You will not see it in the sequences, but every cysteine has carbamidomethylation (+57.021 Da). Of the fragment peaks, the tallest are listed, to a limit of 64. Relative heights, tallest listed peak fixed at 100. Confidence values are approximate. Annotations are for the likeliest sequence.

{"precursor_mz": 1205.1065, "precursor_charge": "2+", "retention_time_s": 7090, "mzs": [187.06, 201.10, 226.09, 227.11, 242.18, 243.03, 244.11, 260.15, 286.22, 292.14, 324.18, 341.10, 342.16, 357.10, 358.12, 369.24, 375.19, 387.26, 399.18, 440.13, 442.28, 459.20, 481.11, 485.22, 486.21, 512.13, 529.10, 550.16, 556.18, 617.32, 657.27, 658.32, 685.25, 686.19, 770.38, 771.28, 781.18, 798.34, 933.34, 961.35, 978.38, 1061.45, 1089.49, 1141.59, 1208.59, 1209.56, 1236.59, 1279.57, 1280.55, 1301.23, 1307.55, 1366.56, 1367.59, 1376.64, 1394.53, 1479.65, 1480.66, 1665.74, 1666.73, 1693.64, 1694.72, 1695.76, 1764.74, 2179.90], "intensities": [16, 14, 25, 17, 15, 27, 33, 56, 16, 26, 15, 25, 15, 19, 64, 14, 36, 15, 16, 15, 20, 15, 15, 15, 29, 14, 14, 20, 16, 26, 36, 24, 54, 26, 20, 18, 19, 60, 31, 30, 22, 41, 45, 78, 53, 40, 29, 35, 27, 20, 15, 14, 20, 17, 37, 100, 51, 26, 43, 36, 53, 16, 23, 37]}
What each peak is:
260.15 y2
375.19 y3
617.32 y5
442.28 b4
556.18 b5
685.25 b6
798.34 b7
961.35 b8
1089.49 b9
1236.59 b10
1307.55 b11
1394.53 b12
1693.64 b15
242.18 y2-H2O
243.03 y2-NH3
357.10 y3-H2O
358.12 y3-NH3
485.22 y4-H2O
486.21 y4-NH3
781.18 b7-NH3
1376.64 b12-H2O
657.27 a6
770.38 a7
933.34 a8
1061.45 a9
1665.74 a15
686.19 b6 isotope
Possible sequences:
- IGRDNEIYQFASIGEVNQDLK [0.99]
Formula: C105H165N29O36 | Monoisotopic mass: 2408.1972 Da | Mass error: +0.5 ppm | Protein match: Acyl-[acyl-carrier-protein]--UDP-N-acetylglucosamine O-acyltransferase (lpxA, Q8X8X8) | Species: Escherichia coli | Neutral mass: 2408.198 Da

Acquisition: The sample was prepared from Escherichia coli. Sample conditions: material: cells. Protein digestion was performed with trypsin. Spectra were acquired on Orbitrap Fusion Lumos. Fragment masses are of low resolution, good to about 0.5 m/z.